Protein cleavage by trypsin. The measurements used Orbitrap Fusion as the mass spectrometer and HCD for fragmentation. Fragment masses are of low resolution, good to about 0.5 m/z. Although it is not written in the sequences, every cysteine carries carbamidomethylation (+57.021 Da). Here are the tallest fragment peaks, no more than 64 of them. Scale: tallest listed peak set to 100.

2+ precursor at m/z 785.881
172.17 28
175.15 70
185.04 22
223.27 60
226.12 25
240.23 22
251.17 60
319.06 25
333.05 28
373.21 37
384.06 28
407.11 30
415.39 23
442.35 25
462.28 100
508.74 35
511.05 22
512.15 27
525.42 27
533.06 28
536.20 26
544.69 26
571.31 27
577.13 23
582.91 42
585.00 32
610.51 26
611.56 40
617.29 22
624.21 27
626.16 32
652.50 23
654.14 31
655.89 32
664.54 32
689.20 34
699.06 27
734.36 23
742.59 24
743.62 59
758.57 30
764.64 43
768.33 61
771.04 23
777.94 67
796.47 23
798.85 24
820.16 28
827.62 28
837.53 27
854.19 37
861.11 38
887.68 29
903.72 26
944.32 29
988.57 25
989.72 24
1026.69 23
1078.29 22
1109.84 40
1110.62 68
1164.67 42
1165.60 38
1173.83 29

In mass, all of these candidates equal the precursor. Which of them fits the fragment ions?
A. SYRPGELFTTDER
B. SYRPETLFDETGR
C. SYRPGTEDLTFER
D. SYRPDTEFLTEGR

The answer is SYRPETLFDETGR, option B.

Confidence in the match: very strong
Peak labels: 175.15 [y1] | 223.27 [a2] | 251.17 [b2] | 407.11 [b3] | 462.28 [y4] | 582.91 [y10^2] | 699.06 [b12^2] | 734.36 [b6] | 742.59 [y12^2] | 837.53 [y7] | 1164.67 [y10] | 1165.60 [y10 iso1]